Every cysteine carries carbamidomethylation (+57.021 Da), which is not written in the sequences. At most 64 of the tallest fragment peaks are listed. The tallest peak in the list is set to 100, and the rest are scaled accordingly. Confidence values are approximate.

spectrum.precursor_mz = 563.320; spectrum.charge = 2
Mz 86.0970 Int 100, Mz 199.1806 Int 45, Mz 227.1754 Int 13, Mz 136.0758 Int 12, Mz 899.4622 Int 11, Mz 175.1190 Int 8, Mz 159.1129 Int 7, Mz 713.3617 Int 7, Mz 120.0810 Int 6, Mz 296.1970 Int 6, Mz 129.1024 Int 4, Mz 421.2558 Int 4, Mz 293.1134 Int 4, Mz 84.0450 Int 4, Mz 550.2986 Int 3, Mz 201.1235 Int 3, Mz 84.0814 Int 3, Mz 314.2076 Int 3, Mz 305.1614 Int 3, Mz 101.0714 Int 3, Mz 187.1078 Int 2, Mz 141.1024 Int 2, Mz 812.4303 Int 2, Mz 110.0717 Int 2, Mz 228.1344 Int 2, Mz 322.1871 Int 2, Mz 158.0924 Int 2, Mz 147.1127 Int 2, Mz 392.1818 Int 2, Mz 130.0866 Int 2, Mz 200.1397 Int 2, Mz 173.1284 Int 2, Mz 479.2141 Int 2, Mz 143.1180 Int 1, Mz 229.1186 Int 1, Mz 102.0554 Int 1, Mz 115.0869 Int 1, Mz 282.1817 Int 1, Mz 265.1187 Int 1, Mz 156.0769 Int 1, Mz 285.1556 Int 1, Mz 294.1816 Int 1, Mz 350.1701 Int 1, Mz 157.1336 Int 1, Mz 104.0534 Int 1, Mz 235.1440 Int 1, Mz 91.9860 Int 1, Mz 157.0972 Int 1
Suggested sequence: LLSVYEVFR
Assignment confidence: 99%
Modifications: none
Chemical formula: C54H84N12O14
Cleavages seen: 7 of 8
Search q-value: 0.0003
Explained peaks:
86.0970  immonium L/I
199.1806  a2
227.1754  b2
136.0758  immonium Y
899.4622  y7
175.1190  y1
159.1129  internal SV-CO
713.3617  y5
120.0810  immonium F
296.1970  b3-H2O
421.2558  y3
293.1134  internal YE
84.0450  immonium E-H2O
550.2986  y4
201.1235  internal LS
314.2076  b3
305.1614  y2-NH3
187.1078  internal SV
812.4303  y6
322.1871  y2
158.0924  y1-NH3
392.1818  internal VYE
173.1284  internal LS-CO
479.2141  internal SVYE
229.1186  internal EV
102.0554  immonium E
265.1187  internal YE-CO
350.1701  internal SVY

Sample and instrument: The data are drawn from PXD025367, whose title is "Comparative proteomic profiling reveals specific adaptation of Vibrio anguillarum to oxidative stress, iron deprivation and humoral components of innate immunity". This one is from Vibrio anguillarum. Digestion enzyme: trypsin. Instrument = Q Exactive; fragmentation = HCD.